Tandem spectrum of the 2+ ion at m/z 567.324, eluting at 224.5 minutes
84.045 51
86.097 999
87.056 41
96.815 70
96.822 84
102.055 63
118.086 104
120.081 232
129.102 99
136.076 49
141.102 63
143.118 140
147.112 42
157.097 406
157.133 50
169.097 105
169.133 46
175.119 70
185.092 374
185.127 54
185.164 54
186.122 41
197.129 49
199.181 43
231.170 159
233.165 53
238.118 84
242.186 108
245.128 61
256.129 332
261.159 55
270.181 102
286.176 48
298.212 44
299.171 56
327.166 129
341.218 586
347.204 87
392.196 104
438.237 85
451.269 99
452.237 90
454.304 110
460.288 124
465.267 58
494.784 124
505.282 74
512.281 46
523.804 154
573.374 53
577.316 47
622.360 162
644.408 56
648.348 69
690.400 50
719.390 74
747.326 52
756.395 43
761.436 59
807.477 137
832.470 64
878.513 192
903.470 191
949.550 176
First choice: SPAAGKPFFLV 99%
PTMs: none
Molecular formula: C56H84N12O13
Intensity explained: 59%
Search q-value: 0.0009
Termini: one end was not made by the enzyme
Residues whose order the peaks leave open: G5-K6, P7-F9
Fragment assignments: 86.097 imm. L/I, 118.086 y1, 120.081 imm. F, 141.102 PA-CO internal, 157.097 a2, 169.097 PA internal, 185.092 b2, 186.122 GK internal, 231.170 y2, 233.165 FL-CO internal, 238.118 b3-H2O, 245.128 PF internal, 256.129 b3, 261.159 FL internal, 299.171 a4, 327.166 b4, 392.196 PFF internal, 452.237 b9++, 505.282 PFFL internal, 512.281 b6, 523.804 y10++, 622.360 y5, 807.477 y7, 878.513 y8, 903.470 b9, 949.550 y9

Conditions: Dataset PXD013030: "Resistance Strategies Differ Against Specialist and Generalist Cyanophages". Experimental condition: organism: Synechococcus; treatment: cyanophage infection. Cleaved with trypsin. The fragmentation method was HCD, and the measurements were made on Q Exactive.